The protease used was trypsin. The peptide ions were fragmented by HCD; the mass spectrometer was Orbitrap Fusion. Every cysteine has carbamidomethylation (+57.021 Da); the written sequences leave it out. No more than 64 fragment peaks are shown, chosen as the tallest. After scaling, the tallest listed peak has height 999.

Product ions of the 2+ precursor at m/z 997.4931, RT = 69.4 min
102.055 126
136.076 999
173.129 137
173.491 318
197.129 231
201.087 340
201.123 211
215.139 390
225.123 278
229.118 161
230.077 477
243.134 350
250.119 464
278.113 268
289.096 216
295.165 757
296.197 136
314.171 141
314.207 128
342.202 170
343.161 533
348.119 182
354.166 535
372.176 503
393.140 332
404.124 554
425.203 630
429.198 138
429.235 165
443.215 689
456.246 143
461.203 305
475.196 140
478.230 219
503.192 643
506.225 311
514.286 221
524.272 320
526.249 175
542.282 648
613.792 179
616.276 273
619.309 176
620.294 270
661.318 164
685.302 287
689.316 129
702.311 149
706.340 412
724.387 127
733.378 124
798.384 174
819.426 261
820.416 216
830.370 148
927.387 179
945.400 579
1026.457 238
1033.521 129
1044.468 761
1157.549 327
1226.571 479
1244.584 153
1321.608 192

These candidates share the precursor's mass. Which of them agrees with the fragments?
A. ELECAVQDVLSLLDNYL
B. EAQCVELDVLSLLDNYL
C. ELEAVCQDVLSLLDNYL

Chosen: C (ELEAVCQDVLSLLDNYL).

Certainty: very high
Interpreted peaks: 295.165 y2, 243.134 b2, 372.176 b3, 443.215 b4, 542.282 b5, 702.311 b6, 830.370 b7, 945.400 b8, 1044.468 b9, 1157.549 b10, 1244.584 b11, 506.225 y4-H2O, 619.309 y5-H2O, 620.294 y5-NH3, 733.378 y6-NH3, 819.426 y7-H2O, 820.416 y7-NH3, 225.123 b2-H2O, 354.166 b3-H2O, 425.203 b4-H2O, 524.272 b5-H2O, 927.387 b8-H2O, 1026.457 b9-H2O, 1226.571 b11-H2O, 102.055 a1, 215.139 a2, 514.286 a5, 173.129 internal LS-CO, 201.087 internal EA, 201.123 internal LS, 229.118 internal LD, 230.077 internal DN, 250.119 internal NY-CO, 278.113 internal NY, 289.096 internal CQ, 296.197 internal LSL-H2O, 314.171 internal LEA, 314.207 internal LSL, 342.202 internal LLD, 343.161 internal QDV, 393.140 internal DNY, 404.124 internal CQD, 429.235 internal SLLD, 456.246 internal QDVL, 503.192 internal VCQD, 136.076 imm(Y)